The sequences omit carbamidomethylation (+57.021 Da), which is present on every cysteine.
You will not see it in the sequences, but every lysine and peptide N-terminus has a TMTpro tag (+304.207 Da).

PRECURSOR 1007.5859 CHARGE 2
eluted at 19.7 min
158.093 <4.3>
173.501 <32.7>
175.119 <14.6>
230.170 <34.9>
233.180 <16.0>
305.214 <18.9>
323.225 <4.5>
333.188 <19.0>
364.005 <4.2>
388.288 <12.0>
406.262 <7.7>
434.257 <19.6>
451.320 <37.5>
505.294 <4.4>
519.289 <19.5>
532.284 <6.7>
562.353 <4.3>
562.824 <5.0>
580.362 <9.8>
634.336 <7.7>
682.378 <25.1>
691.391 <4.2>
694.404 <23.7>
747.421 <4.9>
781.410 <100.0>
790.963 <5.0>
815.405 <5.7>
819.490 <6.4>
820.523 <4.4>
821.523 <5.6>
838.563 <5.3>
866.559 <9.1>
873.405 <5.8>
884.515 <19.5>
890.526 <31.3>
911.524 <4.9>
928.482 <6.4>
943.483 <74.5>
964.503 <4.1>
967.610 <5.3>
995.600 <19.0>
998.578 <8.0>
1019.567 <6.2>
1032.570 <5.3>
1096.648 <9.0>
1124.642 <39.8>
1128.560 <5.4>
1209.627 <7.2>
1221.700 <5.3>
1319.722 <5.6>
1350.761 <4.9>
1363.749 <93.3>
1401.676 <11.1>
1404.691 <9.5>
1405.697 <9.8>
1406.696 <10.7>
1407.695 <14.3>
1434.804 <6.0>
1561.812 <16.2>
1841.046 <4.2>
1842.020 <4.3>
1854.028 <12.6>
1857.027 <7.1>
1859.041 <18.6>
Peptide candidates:
  EKEEPVNEK 99%
Modifications: only the fixed ones
Formula: C70[13C]21H151N15[15N]6O28
Calculated monoisotopic mass: 2013.1564 Da
Precursor mass error: +0.4 ppm
Intensity explained: 29%
Bonds covered: 8 of 8
From protein: AFG3 like matrix AAA peptidase subunit 2 (Afg3l2, F1LN92)
Measured neutral mass: 2013.157 Da
Explained peaks: 305.214 cleaved tag, 406.262 a1, 434.257 b1, 451.320 y1, 562.353 y2-H2O, 562.824 b4(2+), 580.362 y2, 691.391 int. KEE, 694.404 y3, 790.963 y8(2+), 838.563 a2, 866.559 b2, 890.526 y5, 967.610 a3, 995.600 b3, 998.578 prec-H2O(2+), 1019.567 y6, 1096.648 a4, 1124.642 b4, 1221.700 b5, 1434.804 b7

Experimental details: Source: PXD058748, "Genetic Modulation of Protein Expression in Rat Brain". Sample source (organism): Rattus norvegicus. Experimental condition: material: whole brain. Protein cleavage by trypsin. Instrument = Orbitrap Fusion; fragmentation = HCD.